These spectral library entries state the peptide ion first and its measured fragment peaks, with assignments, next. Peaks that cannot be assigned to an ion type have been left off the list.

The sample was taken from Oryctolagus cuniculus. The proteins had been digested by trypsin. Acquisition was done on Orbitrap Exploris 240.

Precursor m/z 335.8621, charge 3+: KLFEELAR
    (500.286 76) b4-H2O
    (488.284 134) y4
    (470.273 173) y4-H2O
    (389.255 123) b3
    (371.244 126) b3-H2O
    (359.241 448) y3
    (277.118 73) int. FE
    (246.156 946) y2
    (242.187 85) b2
    (229.130 185) y2-NH3
    (224.176 96) b2-H2O
    (175.119 746) y1
    (158.093 228) y1-NH3
    (120.081 1000) immonium F
    (112.087 69) immonium R-NH3
Confidence: 99%

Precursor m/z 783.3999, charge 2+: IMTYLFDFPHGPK
    (1057.546 139) y9
    (944.468 309) y8
    (797.394 135) y7
    (682.369 168) y6
    (535.299 246) y5
    (301.189 112) y3
    (245.132 175) b2
    (217.137 306) a2
    (155.082 137) int. GP
    (147.113 373) y1
    (136.076 623) immonium Y
    (130.086 275) y1-NH3
    (129.102 982) y1-H2O
    (120.081 1000) immonium F
    (110.071 718) immonium H
Confidence: 90%

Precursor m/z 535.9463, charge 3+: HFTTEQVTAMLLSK
    (763.439 378) y7
    (744.332 382) b6
    (662.391 241) y6
    (616.273 342) b5
    (598.263 143) b5-H2O
    (591.356 222) y5
    (487.228 153) b4
    (469.219 204) b4-H2O
    (460.315 158) y4
    (347.229 230) y3
    (304.132 207) int. TAM
    (285.135 534) b2
    (257.140 218) a2
    (234.145 312) y2
    (201.124 232) int. VT
    (183.113 158) int. VT-H2O
    (173.129 147) int. VT-CO
    (173.092 147) int. TA
    (147.113 318) y1
    (145.097 159) int. TA-CO
    (130.086 205) y1-NH3
    (129.102 500) y1-H2O
    (120.081 1000) immonium F
    (110.071 614) immonium H
Confidence: 99%

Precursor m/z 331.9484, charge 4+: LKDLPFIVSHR
    (758.435 58) y6
    (611.363 142) y5
    (498.277 421) y4
    (399.209 286) y3
    (357.215 122) b3
    (329.218 85) a3
    (312.181 59) y2
    (242.187 53) b2
    (175.119 423) y1
    (158.092 91) y1-NH3
    (120.081 1000) immonium F
    (110.072 156) immonium H
Confidence: 99%

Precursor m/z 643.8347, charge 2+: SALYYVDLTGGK
    (1015.511 549) y9
    (852.447 880) y8
    (689.384 539) y7
    (590.315 430) y6
    (475.288 280) y5
    (378.166 146) int. YVD
    (362.204 431) y4
    (277.156 119) int. LY
    (272.161 606) b3
    (261.157 401) y3
    (249.159 302) int. LY-CO
    (159.077 801) b2
    (147.113 220) y1
    (136.076 1000) immonium Y
    (131.081 744) a2
    (130.086 131) y1-NH3
    (129.102 340) y1-H2O
Confidence: 99%